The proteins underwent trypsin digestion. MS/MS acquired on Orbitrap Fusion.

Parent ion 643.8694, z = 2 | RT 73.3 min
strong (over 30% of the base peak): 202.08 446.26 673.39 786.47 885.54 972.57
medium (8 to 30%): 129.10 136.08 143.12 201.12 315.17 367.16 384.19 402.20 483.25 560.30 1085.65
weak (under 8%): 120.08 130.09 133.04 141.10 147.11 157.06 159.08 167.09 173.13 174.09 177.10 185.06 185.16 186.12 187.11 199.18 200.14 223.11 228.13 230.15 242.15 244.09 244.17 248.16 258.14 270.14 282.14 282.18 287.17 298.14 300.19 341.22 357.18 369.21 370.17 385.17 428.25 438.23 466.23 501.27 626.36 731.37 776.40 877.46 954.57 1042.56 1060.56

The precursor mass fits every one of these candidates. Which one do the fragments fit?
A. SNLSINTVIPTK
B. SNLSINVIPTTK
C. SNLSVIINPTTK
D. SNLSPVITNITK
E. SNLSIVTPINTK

SNLSVIINPTTK, labeled C.

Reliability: 99%
Explained peaks:
129.10 → y1-H2O
130.09 → y1-NH3
147.11 → y1
173.13 → internal LS-CO
174.09 → a2
185.06 → b2-NH3
187.11 → internal SV
200.14 → internal NL-CO
201.12 → internal LS
202.08 → b2
228.13 → internal NL
230.15 → y2-H2O
248.16 → y2
282.18 → internal LSV-H2O
287.17 → a3
298.14 → b3-NH3
300.19 → internal LSV
315.17 → b3
341.22 → internal IIN
384.19 → b4-H2O
385.17 → b4-NH3
402.20 → b4
428.25 → y4-H2O
446.26 → y4
483.25 → b5-H2O
501.27 → b5
560.30 → y5
673.39 → y6
786.47 → y7
885.54 → y8
954.57 → y9-H2O
972.57 → y9
1085.65 → y10